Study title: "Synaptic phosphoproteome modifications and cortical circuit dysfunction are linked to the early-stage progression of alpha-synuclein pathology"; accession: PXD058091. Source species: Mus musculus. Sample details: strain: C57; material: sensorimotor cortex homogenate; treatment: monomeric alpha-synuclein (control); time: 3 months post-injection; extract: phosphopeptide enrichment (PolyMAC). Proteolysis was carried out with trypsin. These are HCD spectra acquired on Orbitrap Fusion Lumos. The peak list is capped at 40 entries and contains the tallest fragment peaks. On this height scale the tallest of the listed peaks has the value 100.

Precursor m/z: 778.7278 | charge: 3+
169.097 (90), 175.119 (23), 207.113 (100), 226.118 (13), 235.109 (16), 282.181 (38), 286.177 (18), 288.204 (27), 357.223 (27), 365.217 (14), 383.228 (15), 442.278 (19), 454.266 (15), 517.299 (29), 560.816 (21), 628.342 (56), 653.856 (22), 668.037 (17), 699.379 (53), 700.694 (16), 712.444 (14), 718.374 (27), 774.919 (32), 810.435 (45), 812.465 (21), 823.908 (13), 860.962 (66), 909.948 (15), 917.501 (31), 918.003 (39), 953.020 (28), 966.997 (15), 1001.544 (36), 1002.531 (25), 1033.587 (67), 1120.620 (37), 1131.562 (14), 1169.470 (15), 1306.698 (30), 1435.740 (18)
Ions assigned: [(175.119, "y1"), (288.204, "y2"), (810.435, "y6"), (1131.562, "y9"), (823.908, "y13(2+)"), (909.948, "y15(2+)"), (700.694, "y18(3+)"), (235.109, "b2"), (357.223, "y3-H3PO4"), (712.444, "y6-H3PO4"), (1033.587, "y9-H3PO4"), (517.299, "y9-H3PO4(2+)"), (1120.620, "y10-H3PO4"), (560.816, "y10-H3PO4(2+)"), (1306.698, "y11-H3PO4"), (653.856, "y11-H3PO4(2+)"), (1435.740, "y12-H3PO4"), (718.374, "y12-H3PO4(2+)"), (774.919, "y13-H3PO4(2+)"), (860.962, "y15-H3PO4(2+)"), (917.501, "y16-H3PO4(2+)"), (953.020, "y17-H3PO4(2+)"), (1001.544, "y18-H3PO4(2+)"), (207.113, "a2"), (169.097, "internal PA"), (282.181, "internal PAI"), (286.177, "internal AIT"), (383.228, "internal PAIT"), (454.266, "internal PAITA"), (918.003, "y16-H3PO4(2+) 13C")]
Possible sequences:
- SFPAITALEWSPSHNLKS(ph)LR - very strong, 98%
Chemical formula: C103H161N28O32P; Theoretical neutral mass: 2333.1569 Da; Bonds covered: 7 of 19; Protein: WD repeat-containing protein 11 (Wdr11, Q8K1X1); Position in protein: 608-627; Neutral mass: 2333.162 Da